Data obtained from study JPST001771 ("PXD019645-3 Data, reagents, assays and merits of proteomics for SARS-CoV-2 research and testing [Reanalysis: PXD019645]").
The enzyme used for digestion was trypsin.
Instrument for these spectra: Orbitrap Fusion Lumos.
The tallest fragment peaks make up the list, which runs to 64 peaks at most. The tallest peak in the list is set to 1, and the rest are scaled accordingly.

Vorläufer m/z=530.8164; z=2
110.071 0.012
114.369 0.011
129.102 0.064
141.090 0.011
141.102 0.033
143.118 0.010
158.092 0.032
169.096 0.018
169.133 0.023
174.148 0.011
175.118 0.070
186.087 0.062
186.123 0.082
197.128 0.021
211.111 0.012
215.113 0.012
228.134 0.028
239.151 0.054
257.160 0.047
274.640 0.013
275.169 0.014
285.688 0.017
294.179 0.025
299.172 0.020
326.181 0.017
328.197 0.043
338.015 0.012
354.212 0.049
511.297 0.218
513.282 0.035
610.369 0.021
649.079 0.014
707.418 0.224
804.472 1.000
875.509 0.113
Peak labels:
ion	m/z
y8+	804.472
y7+	707.418
y5+	511.297
y9+	875.509
b2+	186.123
y1+	175.118
b3-H2O+	239.151
b4+	354.212
b3+	257.160
y1-NH3+	158.092
internal PPV	294.179
internal PV-CO	169.133
y6+	610.369
internal PV	197.128
b2-NH3+	169.096
y3-NH3+	326.181
Plausible peptides:
* GKAPPVPAPAR (prob. 0.99)
Modified residues: none
Chemical formula: C48H81N15O12
Mass error: -0.6 ppm
Backbone bonds with an ion: 6 of 10
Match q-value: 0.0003
Residues the ladder does not order: G1-K2, P7-A10